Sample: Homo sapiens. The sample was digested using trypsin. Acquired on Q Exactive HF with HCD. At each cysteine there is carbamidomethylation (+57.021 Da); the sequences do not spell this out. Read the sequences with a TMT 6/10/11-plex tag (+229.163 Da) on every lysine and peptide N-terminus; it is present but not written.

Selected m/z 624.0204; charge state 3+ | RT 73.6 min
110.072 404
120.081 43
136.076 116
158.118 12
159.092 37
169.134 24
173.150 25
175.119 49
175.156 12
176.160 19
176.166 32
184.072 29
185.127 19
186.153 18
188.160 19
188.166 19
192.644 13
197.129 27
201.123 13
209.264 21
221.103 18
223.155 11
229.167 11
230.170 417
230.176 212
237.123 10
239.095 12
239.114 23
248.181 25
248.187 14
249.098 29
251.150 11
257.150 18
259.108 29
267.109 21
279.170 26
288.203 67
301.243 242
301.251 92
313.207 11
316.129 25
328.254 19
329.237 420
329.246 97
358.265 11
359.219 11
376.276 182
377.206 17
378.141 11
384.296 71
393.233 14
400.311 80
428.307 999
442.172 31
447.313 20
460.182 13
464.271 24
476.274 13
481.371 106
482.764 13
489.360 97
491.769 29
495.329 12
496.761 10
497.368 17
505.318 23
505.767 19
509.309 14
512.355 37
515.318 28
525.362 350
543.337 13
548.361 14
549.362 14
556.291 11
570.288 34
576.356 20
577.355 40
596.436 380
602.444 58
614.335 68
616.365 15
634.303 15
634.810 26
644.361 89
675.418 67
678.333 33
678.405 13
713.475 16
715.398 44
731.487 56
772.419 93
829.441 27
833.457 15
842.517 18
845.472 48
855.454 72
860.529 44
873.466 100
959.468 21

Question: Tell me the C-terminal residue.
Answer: That is lysine (K).

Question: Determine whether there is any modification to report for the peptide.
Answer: No reportable modification.

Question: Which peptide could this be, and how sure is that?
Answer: {"VWEAGTHEELLK": "99%"}

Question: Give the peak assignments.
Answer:
m/z 110.072: immonium H
m/z 159.092: immonium W
m/z 230.170: whole tag
m/z 301.243: a1
m/z 329.237: b1
m/z 358.265: y1-H2O
m/z 376.276: y1
m/z 489.360: y2
m/z 496.761: b7-H2O 2+
m/z 505.767: b7 2+
m/z 515.318: b2
m/z 570.288: b8 2+
m/z 602.444: y3
m/z 616.365: a3
m/z 634.810: b9 2+
m/z 644.361: b3
m/z 713.475: y4-H2O
m/z 715.398: b4
m/z 731.487: y4
m/z 772.419: b5
m/z 842.517: y5-H2O
m/z 845.472: a6
m/z 855.454: b6-H2O
m/z 860.529: y5
m/z 873.466: b6

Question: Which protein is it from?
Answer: Mitochondrial potassium channel ATP-binding subunit (ABCB8, Q9NUT2), residues 687 to 698.

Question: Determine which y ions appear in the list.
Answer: y1, y2, y3, y4 and y5.

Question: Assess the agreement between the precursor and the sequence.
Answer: Theoretical m/z = 624.0207, thus error = -0.4 ppm.

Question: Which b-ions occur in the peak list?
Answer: b1, b2, b3, b4, b5, b6, b7, b8 and b9.